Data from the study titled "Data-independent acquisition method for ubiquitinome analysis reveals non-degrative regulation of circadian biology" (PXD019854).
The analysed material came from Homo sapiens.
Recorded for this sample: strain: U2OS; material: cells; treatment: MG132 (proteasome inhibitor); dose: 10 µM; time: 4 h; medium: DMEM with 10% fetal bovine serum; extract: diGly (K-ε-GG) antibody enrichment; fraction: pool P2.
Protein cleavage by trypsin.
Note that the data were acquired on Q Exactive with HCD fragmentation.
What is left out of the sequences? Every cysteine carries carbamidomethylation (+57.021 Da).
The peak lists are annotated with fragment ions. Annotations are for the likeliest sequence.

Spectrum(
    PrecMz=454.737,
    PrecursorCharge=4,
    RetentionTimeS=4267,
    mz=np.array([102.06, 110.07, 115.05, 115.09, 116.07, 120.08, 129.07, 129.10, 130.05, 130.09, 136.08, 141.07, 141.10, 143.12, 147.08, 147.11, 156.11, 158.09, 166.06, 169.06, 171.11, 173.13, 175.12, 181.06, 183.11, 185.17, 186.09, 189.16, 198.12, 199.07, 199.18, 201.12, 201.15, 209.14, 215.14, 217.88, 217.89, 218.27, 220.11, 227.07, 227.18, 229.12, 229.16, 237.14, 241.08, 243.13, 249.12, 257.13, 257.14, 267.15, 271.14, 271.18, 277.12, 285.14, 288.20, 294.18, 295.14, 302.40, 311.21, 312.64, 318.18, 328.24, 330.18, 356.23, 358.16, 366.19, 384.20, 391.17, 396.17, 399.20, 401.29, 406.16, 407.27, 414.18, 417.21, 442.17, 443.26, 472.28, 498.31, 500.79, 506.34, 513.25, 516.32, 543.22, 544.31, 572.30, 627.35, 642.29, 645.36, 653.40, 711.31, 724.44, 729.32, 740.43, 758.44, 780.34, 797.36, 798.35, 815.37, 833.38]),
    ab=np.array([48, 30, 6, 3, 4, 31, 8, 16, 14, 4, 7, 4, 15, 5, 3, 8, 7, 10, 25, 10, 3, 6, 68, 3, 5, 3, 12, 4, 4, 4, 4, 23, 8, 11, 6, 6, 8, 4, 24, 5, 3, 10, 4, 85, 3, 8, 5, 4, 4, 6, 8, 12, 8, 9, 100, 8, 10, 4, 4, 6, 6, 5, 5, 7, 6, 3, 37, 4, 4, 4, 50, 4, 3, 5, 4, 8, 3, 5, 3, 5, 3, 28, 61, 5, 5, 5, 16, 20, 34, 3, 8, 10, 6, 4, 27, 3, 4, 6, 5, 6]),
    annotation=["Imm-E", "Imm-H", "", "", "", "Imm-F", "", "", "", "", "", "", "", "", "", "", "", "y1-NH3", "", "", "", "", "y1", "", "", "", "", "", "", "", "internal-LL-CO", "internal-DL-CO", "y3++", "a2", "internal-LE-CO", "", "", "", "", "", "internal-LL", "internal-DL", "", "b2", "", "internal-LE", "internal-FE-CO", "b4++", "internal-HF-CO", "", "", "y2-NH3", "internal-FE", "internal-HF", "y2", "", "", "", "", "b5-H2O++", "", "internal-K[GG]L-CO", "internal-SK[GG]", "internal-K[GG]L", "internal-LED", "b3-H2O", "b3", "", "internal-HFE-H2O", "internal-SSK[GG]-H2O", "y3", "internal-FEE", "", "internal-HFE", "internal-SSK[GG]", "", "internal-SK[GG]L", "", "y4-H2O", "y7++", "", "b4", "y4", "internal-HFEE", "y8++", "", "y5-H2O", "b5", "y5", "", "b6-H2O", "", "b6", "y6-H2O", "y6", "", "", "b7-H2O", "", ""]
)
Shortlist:
1. VHFEESSK[GG]LEDLLR (prob. 99%)
Modified residues: a diglycine remnant of ubiquitin on K8 | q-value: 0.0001 | Source protein: X-ray repair cross-complementing protein 6 (XRCC6, P12956) | Residues: 231-244 | Organism: Homo sapiens | Observed mass: 1814.919 Da | Order taken from the database: V1-H2